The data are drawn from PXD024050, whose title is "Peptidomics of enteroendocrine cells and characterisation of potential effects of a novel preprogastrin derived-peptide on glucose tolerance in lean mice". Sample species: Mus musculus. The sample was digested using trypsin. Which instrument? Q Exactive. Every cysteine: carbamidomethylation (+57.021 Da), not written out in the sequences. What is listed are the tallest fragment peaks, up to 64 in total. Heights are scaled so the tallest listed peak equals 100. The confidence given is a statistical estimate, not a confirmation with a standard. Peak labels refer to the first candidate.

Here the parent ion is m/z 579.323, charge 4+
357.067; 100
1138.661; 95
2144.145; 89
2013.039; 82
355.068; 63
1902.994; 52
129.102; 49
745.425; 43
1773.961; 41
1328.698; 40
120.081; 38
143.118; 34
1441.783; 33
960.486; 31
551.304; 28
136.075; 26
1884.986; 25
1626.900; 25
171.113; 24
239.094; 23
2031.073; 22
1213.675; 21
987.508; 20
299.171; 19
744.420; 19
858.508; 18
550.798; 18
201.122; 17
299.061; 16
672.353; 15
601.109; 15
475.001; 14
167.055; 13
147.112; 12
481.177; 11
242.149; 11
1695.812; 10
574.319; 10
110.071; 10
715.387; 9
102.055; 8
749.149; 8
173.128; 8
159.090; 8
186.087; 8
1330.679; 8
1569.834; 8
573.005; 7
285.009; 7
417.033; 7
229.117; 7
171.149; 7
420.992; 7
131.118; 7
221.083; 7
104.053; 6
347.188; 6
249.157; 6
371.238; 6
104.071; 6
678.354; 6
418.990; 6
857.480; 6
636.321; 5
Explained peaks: y_9 = 987.508, y_10(2+) +L = 550.798, y_11 +I = 1213.675, y_12 +D = 1328.698, y_13 +I = 1441.783, y_15 +GK = 1626.900, y_16 +F = 1773.961, y_17 +E = 1902.994, y_18 +Q = 2031.073, y_19 +L = 2144.145, y_19(3+) = 715.387, b_2 +AV = 171.113, b_10(2+) = 551.304, y_17-H2O = 1884.986, y_18-H2O = 2013.039, a_2 = 143.118, internal-ID-CO = 201.122, internal-ID = 229.117, internal-LQ = 242.149, immonium E = 102.055, immonium F = 120.081
Best match: AVLQEFGKIDILVNNGGRSQR 99%
Chemical formula: C100H168N32O31
Monoisotopic mass: 2313.2553 Da
Matched intensity: 46%
Protein: Dehydrogenase/reductase SDR family member 7 (Dhrs7, Q9CXR1)
Species: Mus musculus